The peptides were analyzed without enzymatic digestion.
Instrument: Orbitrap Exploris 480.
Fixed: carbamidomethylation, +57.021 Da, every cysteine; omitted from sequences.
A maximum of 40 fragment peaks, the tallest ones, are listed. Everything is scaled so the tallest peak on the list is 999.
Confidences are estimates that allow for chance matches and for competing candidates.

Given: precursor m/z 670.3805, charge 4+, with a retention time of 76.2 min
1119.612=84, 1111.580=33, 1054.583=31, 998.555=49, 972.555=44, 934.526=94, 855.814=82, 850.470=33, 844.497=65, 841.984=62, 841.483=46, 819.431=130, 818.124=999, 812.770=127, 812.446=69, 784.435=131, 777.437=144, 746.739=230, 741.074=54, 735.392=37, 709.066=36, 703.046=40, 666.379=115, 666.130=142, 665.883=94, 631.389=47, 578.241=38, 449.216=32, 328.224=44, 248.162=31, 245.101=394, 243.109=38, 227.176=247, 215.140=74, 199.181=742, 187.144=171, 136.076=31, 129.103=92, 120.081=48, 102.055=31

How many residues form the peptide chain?
It has 22 residues.

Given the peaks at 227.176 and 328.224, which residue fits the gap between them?
The residue matching the gap of 101.048 is threonine (T), residue mass 101.048.

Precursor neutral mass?
M = (m/z − 1.00728) × 4 = 2677.493 Da.

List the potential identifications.
LITINQQWKPIEELQNVQRVTK (confidence 99%)

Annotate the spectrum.
102.055,immonium E
129.103,y1-H2O
187.144,int IT-CO
199.181,a2
215.140,int IT
227.176,b2
243.109,int NQ
248.162,y2
328.224,b3
631.389,y5
665.883,prec-H2O++++
666.130,prec-NH3++++
666.379,b6-NH3
746.739,y18+++
777.437,y13++
784.435,y19+++
818.124,y20+++
841.483,y14++
841.984,y14++ isotope
844.497,y7
855.814,y21+++
934.526,y15++
972.555,y8
998.555,y16++
1119.612,y18++

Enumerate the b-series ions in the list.
b2 and b3.